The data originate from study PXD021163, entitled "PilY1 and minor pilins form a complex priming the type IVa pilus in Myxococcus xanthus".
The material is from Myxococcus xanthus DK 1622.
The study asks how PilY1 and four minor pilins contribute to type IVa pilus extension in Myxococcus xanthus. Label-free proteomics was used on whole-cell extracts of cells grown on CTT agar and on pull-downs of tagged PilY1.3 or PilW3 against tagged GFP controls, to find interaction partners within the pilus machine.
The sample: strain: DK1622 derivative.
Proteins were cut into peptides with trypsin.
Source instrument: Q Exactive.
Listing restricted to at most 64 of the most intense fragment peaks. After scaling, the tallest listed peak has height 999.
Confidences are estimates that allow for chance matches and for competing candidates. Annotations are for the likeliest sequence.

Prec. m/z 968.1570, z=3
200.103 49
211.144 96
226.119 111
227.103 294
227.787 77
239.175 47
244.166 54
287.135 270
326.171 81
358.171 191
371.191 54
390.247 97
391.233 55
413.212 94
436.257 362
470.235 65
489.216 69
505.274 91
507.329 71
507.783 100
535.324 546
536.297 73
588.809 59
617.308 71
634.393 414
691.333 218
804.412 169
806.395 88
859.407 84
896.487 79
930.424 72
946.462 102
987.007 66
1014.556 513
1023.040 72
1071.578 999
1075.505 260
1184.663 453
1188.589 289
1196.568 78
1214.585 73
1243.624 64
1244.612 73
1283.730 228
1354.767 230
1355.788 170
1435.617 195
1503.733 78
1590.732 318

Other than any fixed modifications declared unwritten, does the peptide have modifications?
No reportable modification.

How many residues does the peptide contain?
28 residues long.

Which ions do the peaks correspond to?
mz,ion
390.247,y3+
505.274,y4+
691.333,y6+
804.412,y7+
1014.556,y9+
507.783,y9++
1071.578,y10+
536.297,y10++
1184.663,y11+
1283.730,y12+
1354.767,y13+
987.007,y19++
287.135,b3+
358.171,b4+
489.216,b5+
859.407,b8+
930.424,b9+
1435.617,b14+
200.103,int QA
211.144,int PL
371.191,int EQL

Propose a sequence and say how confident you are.
TGQAMEQLAFDDGAIAVLGPLLADDSKR
Reliability: high

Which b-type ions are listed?
b3, b4, b5, b8, b9 and b14.

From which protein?
Conserved domain protein (MXAN_0751, Q1DEA6), residues 346 to 373.